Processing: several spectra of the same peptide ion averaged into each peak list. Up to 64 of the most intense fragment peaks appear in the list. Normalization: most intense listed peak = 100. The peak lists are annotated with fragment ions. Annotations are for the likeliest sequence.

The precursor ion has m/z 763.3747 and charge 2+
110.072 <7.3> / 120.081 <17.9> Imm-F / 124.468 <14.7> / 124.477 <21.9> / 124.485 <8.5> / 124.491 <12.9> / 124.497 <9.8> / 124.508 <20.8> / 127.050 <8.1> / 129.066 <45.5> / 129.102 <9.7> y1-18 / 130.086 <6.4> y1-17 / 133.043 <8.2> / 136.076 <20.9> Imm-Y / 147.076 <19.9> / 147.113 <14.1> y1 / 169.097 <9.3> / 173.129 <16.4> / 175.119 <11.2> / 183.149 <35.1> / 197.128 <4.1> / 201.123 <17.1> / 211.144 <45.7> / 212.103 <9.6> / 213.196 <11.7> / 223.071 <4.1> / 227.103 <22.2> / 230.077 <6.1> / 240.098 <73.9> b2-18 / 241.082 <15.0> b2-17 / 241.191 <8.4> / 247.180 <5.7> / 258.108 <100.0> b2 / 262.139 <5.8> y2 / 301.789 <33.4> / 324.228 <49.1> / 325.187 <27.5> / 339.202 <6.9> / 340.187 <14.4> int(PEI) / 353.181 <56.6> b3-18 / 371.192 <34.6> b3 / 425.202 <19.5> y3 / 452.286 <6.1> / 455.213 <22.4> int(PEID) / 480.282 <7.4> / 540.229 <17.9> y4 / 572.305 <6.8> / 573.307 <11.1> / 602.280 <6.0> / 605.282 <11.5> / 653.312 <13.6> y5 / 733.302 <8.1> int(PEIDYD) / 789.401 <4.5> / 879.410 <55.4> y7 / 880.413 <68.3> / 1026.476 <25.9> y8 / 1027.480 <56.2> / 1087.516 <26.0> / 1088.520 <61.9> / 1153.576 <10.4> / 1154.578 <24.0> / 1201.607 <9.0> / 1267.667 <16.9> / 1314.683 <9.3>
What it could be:
1) EQII(ox)FPEIDYDK (0.99)
Formula: C70H104N14O24 | Calculated monoisotopic mass: 1524.7348 Da | Bond coverage: 9 of 11 | Source protein: Large ribosomal subunit protein uL5 (rplE, P62399) | Protein's organism: Escherichia coli

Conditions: Source species: Escherichia coli. Precursor fragmentation: HCD.